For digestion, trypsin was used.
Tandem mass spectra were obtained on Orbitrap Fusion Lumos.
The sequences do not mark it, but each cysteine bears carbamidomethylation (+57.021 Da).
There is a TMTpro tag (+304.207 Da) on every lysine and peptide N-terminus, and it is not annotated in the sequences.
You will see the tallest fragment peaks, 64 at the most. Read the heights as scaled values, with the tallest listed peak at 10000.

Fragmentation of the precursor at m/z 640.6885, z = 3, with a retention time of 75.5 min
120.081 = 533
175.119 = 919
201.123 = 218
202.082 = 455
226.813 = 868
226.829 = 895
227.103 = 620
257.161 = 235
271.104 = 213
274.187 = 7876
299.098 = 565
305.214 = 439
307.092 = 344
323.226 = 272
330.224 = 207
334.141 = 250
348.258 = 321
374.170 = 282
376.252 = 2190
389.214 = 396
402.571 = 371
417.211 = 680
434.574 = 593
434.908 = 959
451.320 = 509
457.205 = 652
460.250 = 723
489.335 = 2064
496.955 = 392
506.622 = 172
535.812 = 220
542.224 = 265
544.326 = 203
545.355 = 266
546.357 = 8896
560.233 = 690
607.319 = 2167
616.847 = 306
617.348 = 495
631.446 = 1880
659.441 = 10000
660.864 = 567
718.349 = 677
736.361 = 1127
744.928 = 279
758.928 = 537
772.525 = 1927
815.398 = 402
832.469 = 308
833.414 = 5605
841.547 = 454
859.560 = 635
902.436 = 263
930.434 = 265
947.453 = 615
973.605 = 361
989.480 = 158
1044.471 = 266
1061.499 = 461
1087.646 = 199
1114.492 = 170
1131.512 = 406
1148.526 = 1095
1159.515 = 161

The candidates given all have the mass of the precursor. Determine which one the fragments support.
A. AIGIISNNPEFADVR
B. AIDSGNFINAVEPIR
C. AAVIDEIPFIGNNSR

A fits best. b and y ions with a match: 19 for A, 3 for B and 4 for C.

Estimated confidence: 0.99
Peak assignments: imm F at 120.081 | y1+ at 175.119 | internal IS at 201.123 | internal SN at 202.082 | internal PE at 227.103 | y2-NH3+ at 257.161 | y2+ at 274.187 | tag ion at 305.214 | internal FAD at 334.141 | a1+ at 348.258 | internal PEF at 374.170 | b1+ at 376.252 | y3+ at 389.214 | y7++ at 417.211 | y4+ at 460.250 | b2+ at 489.335 | b3+ at 546.357 | internal PEFAD at 560.233 | y5+ at 607.319 | a4+ at 631.446 | b4+ at 659.441 | y6-H2O+ at 718.349 | y6+ at 736.361 | b5+ at 772.525 | y7-H2O+ at 815.398 | y7+ at 833.414 | b6-H2O+ at 841.547 | b6+ at 859.560 | y8-NH3+ at 930.434 | y8+ at 947.453 | b7+ at 973.605 | y9-NH3+ at 1044.471 | y9+ at 1061.499 | b8+ at 1087.646 | y10-NH3+ at 1131.512 | y10+ at 1148.526